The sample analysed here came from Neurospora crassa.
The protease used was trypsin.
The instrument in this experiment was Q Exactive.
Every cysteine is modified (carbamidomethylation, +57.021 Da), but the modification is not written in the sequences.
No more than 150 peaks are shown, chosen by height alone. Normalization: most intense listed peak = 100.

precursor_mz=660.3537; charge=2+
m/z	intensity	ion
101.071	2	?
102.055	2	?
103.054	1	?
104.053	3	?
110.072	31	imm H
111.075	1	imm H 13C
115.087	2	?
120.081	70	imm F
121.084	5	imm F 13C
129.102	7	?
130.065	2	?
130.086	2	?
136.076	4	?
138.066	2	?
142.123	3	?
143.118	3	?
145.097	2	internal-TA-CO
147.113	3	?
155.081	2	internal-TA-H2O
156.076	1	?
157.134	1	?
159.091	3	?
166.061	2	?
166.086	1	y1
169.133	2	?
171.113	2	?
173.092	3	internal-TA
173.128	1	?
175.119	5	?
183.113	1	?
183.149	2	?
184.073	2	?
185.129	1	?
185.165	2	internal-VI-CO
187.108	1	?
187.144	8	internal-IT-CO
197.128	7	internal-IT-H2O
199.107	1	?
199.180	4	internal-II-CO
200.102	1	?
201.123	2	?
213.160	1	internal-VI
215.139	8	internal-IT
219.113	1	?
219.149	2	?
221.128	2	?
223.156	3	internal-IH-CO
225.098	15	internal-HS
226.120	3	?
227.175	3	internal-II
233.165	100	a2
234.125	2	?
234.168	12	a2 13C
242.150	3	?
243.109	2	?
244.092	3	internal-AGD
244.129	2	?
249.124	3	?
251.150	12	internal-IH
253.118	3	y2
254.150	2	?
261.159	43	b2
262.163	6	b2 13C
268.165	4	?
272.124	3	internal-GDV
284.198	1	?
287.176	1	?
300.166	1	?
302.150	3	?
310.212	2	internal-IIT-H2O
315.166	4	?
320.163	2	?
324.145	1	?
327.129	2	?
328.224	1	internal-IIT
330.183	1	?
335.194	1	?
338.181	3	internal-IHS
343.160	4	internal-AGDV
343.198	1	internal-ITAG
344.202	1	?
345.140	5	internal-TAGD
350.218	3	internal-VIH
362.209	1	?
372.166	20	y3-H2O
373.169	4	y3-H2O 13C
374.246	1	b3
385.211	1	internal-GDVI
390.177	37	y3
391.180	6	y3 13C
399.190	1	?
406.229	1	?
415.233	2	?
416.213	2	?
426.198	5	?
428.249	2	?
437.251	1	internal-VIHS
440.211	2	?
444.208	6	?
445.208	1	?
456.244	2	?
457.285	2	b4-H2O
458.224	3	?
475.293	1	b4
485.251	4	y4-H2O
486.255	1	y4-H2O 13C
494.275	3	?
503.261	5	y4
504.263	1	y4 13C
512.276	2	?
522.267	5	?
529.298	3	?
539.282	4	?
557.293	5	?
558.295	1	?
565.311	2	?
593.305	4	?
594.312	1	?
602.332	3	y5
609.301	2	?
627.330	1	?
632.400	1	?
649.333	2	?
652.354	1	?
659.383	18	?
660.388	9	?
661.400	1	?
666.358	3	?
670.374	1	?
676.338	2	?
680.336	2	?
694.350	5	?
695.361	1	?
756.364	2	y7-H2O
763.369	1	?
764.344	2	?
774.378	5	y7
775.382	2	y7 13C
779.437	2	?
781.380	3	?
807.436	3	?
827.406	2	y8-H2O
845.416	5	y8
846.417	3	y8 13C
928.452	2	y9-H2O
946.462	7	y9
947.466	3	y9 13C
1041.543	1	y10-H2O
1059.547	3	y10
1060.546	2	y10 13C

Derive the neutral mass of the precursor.
With 1.00728 as the proton mass, (m/z − 1.00728) × 2 = 1318.693 Da.

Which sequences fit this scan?
FIITAGDVIHSF
Estimated probability: 99%

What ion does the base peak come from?
m/z: 233.165 | Ion: a2 | Description: the first 2 residues (FI), charge 1+, minus CO